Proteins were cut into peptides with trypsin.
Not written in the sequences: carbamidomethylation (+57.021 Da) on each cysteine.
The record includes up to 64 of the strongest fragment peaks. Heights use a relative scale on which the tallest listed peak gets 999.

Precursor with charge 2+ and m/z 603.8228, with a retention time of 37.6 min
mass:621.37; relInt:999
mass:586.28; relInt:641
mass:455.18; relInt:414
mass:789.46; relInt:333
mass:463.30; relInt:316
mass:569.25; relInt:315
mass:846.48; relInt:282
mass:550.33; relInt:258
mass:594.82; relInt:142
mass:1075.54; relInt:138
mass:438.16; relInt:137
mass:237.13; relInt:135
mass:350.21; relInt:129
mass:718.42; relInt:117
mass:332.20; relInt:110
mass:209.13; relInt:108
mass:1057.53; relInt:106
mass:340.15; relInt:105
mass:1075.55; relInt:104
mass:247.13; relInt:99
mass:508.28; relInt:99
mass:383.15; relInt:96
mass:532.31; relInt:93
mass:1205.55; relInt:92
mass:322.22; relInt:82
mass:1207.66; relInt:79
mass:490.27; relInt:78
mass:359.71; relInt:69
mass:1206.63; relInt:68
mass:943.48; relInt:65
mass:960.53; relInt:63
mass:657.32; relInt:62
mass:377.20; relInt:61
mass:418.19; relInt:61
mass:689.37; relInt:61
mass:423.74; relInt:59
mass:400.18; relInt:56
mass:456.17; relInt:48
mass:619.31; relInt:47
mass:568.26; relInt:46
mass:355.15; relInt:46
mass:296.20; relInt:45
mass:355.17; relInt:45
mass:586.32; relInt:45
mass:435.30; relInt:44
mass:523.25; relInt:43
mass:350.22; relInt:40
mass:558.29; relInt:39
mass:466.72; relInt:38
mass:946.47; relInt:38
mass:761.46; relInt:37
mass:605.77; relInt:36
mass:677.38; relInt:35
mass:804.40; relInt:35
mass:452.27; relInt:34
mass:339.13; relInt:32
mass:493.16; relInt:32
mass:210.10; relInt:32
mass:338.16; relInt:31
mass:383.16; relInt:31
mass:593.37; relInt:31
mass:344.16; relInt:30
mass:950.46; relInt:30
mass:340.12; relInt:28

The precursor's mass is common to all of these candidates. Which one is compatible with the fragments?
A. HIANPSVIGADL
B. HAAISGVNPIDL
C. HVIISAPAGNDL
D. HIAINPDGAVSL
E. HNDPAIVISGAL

Candidate C. Looking at matched b and y ions, we get 3 for A, 3 for B, 14 for C, 1 for D and 1 for E.

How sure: 0.99
Identified fragments: 237.13 b2; 247.13 y2; 322.22 a3; 332.20 b3-H2O; 350.22 b3; 359.71 b7++; 400.18 y4-H2O; 418.19 y4; 423.74 b9++; 435.30 a4; 455.18 int PAGND; 463.30 b4; 532.31 b5-H2O; 550.33 b5; 568.26 y6-H2O; 569.25 y6-NH3; 586.28 y6; 593.37 a6; 594.82 precursor-H2O++; 621.37 b6; 657.32 y7; 718.42 b7; 761.46 a8; 789.46 b8; 846.48 b9; 943.48 b10-NH3; 960.53 b10; 1057.53 b11-H2O; 1075.55 b11